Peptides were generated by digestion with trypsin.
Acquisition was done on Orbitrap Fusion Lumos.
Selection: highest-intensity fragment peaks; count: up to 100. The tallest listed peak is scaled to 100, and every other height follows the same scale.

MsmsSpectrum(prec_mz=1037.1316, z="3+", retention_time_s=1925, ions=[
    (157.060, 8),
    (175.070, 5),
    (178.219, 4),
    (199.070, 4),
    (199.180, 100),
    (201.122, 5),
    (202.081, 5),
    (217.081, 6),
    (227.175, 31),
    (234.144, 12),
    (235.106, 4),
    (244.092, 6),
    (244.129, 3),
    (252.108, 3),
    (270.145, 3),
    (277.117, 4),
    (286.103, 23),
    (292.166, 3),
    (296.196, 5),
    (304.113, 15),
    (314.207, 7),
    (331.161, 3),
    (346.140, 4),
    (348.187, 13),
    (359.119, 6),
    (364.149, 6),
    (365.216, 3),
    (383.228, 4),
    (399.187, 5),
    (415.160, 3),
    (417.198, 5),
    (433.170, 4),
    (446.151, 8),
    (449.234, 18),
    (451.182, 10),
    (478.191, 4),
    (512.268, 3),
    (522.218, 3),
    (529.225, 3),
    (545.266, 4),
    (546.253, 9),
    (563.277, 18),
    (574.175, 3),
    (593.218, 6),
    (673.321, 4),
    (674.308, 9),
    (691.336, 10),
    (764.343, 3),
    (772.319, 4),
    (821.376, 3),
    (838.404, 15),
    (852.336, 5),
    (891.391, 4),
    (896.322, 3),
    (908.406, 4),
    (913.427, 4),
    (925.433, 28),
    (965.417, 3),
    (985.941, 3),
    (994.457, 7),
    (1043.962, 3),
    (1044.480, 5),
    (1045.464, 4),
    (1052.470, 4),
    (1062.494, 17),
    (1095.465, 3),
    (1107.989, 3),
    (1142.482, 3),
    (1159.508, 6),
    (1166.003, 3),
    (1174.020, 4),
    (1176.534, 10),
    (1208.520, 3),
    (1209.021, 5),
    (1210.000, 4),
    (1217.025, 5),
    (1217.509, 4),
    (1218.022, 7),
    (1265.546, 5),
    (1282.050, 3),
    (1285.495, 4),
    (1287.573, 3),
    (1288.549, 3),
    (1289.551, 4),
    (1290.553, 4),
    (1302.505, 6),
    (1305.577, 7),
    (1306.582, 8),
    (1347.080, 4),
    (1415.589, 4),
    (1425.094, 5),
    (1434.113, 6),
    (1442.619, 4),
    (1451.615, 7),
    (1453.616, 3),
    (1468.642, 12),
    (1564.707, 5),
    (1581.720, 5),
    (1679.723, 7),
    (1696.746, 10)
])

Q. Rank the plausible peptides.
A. LISSEFSNEDYKDLYENHSFQNTNSK (99%)

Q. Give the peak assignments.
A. {"157.06": "int. SS-H2O", "175.07": "int. SS", "199.07": "int. SE-H2O", "199.18": "a2", "201.12": "int. IS", "202.08": "int. SN", "217.08": "int. SE", "227.18": "b2", "234.14": "y2", "235.11": "int. FS", "244.09": "int. NE", "244.13": "int. KD", "252.11": "int. NH", "277.12": "int. EF", "286.10": "int. SSE-H2O", "292.17": "int. YK", "296.20": "b3-H2O", "304.11": "int. SSE", "314.21": "b3", "331.16": "y3-NH3", "346.14": "int. SEF-H2O", "348.19": "y3", "359.12": "int. NED", "364.15": "int. SEF", "383.23": "b4-H2O", "417.20": "int. ISSE", "446.15": "int. SNED", "449.23": "y4", "451.18": "int. SSEF", "478.19": "int. EFSN", "512.27": "b5-H2O", "522.22": "int. DYKD", "545.27": "y5-H2O", "546.25": "y5-NH3", "563.28": "y5", "673.32": "y6-H2O", "674.31": "y6-NH3", "691.34": "y6", "821.38": "b14^2", "838.40": "y7", "908.41": "y8-NH3", "925.43": "y8", "985.94": "y16-NH3^2", "994.46": "y16^2", "1044.48": "y9-H2O", "1045.46": "y9-NH3", "1062.49": "y9", "1107.99": "y18-NH3^2", "1159.51": "y10-NH3", "1176.53": "y10", "1208.52": "y20-NH3^2", "1209.02": "y20-NH3^2 isotope", "1217.03": "y20^2", "1265.55": "b21-NH3^2", "1282.05": "y21-NH3^2", "1287.57": "y11-H2O", "1288.55": "y11-NH3", "1289.55": "y11-NH3 isotope", "1290.55": "y21^2", "1305.58": "y11", "1306.58": "y11 isotope", "1451.62": "y12-NH3", "1468.64": "y12", "1564.71": "y13-NH3", "1581.72": "y13", "1679.72": "y14-NH3", "1696.75": "y14"}